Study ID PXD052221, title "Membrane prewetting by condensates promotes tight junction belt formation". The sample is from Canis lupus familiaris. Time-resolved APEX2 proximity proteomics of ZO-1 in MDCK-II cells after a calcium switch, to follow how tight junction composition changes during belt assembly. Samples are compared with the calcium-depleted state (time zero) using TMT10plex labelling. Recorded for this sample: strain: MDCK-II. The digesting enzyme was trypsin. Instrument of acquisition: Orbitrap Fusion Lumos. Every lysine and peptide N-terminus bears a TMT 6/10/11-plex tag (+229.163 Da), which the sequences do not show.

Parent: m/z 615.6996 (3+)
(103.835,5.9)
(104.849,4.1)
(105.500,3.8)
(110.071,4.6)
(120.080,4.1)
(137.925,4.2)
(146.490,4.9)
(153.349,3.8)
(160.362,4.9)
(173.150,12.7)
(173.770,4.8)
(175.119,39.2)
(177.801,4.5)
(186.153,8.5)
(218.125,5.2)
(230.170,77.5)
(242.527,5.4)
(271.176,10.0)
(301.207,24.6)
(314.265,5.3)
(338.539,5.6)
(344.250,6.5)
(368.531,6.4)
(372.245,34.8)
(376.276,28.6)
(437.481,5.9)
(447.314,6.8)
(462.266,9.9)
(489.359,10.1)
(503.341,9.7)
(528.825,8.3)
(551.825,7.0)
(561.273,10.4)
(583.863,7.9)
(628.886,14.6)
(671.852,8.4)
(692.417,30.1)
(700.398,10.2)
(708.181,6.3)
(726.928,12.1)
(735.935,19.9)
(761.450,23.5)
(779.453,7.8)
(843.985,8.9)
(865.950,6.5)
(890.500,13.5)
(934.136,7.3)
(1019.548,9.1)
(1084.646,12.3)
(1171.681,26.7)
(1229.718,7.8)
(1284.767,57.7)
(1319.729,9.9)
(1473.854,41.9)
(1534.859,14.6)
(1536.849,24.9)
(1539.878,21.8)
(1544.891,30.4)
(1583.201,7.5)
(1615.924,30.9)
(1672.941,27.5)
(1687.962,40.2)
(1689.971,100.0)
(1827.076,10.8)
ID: AAPKEESIVSSLR
Probability: 99%
Elemental formula: C75[13C]8H143N19[15N]2O25
Monoisotopic mass: 1844.0773 Da
Precursor error: -0.2 ppm
Matched intensity: 49%
Bonds covered: 11 of 12
Measured neutral mass: 1844.077 Da
Explained peaks:
- y1, 175.12
- y4, 462.27
- y7, 761.45
- y8, 890.50
- y9, 1019.55
- y11, 1473.85
- y12, 1544.89
- b1, 301.21
- b2, 372.25
- b6, 1084.65
- b7, 1171.68
- b8, 1284.77
- b9(2+), 692.42
- b10(2+), 735.94
- b11(2+), 779.45
- y2-NH3, 271.18
- b10-H2O(2+), 726.93
- b11-H2O, 1539.88
- a2, 344.25
- intact tag, 230.17